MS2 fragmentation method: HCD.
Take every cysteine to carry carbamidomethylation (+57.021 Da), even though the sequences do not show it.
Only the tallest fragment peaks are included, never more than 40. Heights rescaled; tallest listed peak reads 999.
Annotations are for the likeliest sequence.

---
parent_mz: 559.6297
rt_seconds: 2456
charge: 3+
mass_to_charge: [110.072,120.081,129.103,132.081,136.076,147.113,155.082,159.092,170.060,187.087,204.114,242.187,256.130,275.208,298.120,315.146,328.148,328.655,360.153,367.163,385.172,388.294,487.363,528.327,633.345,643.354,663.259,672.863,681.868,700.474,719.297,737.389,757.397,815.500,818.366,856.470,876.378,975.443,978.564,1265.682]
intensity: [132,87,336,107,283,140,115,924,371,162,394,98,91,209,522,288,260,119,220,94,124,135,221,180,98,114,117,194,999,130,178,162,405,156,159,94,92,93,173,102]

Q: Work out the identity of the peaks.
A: 147.113 = y1 | 275.208 = y2 | 388.294 = y3 | 487.363 = y4 | 700.474 = y6 | 815.500 = y7 | 978.564 = y8 | 1265.682 = y11 | 633.345 = y11²⁺ | 681.868 = y12²⁺ | 315.146 = b2 | 129.103 = y1-H2O | 672.863 = y12-H2O²⁺ | 737.389 = y13-NH3²⁺ | 298.120 = b2-NH3 | 155.082 = int PG | 242.187 = int LK | 256.130 = int PGT | 385.172 = int PGTE | 663.259 = int PGTEYD | 136.076 = imm Y | 159.092 = imm W

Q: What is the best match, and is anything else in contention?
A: WQPGTEYDNVVLKK, near certain

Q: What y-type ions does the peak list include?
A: y1, y2, y3, y4, y6, y7, y8, y11 and y12.